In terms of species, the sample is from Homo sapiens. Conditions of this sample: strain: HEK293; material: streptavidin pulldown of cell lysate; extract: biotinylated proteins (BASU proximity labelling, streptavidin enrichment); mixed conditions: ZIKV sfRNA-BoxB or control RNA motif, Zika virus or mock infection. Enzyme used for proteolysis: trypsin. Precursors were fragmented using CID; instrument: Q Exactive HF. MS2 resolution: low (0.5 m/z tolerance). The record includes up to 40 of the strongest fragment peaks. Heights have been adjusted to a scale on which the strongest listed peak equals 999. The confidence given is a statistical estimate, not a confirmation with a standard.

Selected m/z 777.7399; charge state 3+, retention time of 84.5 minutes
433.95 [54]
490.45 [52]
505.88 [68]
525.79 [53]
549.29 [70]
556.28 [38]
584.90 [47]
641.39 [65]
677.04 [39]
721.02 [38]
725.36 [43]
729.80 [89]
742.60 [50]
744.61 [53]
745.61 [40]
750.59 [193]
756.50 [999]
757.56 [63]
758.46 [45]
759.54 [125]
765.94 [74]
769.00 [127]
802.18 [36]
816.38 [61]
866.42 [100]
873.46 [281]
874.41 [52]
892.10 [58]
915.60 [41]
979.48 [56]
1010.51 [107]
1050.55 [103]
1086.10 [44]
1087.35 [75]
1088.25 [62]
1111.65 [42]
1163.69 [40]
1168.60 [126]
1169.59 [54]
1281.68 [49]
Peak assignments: y7 816.38, y8 +G 873.46, y9 +H 1010.51, y9++ 505.88, y10 +T 1111.65, y10++ 556.28, y11 +G 1168.60, y11++ 584.90, y12 +I 1281.68, y12++ 641.39, y13++ +A 677.04, y17++ 892.10, b2 +[+304.2071]-ED 549.29, b5 +LM[+15.9949]G 866.42, b7 +LA 1050.55, b8 +I 1163.69, b11++ +GTH 729.80, b15++ 915.60, b11-H2O++ 721.02, y8 M+1 874.41, y11 M+1 1169.59
Likeliest peptide: [+304.2071]-EDLM[+15.9949]GLAIGTHGSNIQQAR - 99%
PTMs: a TMTpro tag on the N-terminus and oxidation on M4 | Formula: C91[13C]7H164N28[15N]2O33S | Calculated monoisotopic mass: 2330.1973 Da | Bonds covered: 10 of 18 | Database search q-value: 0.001 | Organism: Homo sapiens | Neutral mass: 2330.198 Da | Stretches of unproven order: E1-D2, L3-G5, S13-I15, Q16-R19